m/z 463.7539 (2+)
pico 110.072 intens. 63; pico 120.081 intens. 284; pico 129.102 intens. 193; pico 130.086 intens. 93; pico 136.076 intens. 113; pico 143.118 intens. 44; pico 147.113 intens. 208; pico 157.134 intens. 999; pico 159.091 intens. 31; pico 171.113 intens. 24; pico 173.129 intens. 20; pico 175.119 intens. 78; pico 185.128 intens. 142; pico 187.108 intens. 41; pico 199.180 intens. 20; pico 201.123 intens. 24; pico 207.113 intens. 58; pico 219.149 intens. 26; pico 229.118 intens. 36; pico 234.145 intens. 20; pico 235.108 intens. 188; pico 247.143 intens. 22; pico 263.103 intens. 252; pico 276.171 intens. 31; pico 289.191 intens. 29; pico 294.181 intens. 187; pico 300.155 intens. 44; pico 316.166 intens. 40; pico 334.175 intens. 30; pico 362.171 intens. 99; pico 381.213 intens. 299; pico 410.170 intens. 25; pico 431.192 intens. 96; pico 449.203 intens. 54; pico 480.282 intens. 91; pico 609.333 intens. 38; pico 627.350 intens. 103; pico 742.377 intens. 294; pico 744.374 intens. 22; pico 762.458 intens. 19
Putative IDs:
- AIDFVSFK: 99%
Modified residues: none | Elemental formula: C45H67N9O12 | Mass error: +2.5 ppm | Share of listed intensity explained: 86% | Bond coverage: 6 of 7 | Protein: Ankyrin 2, isoform U (Ank2, M9MRX4) | Species: Drosophila melanogaster | Precursor neutral mass: 925.493 Da
Assigned peaks: Imm-F 120.081, y1-H2O 129.102, y1-NH3 130.086, y1 147.113, a2 157.134, b2 185.128, internal VS 187.108, internal ID-CO 201.123, internal SF-CO 207.113, internal FV-CO 219.149, internal ID 229.118, internal SF 235.108, internal FV 247.143, internal DF 263.103, y2-H2O 276.171, y2 294.181, b3 300.155, internal FVS-H2O 316.166, internal FVS 334.175, internal DFV 362.171, y3 381.213, internal DFVS 449.203, y4 480.282, y5 627.350, y6 742.377

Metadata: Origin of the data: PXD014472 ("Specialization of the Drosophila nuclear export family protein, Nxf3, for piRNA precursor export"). The biological source of the sample is Drosophila melanogaster. Recorded for this sample: strain: w1118; material: ovary; genotype: wild type (control); time: 3-5 days old; treatment: Nxf3 immunoprecipitation; extract: anti-Nxf3 immunoprecipitate, on-bead trypsin digest. Protein digestion was performed with trypsin. MS instrument: Q Exactive HF | fragmentation: HCD.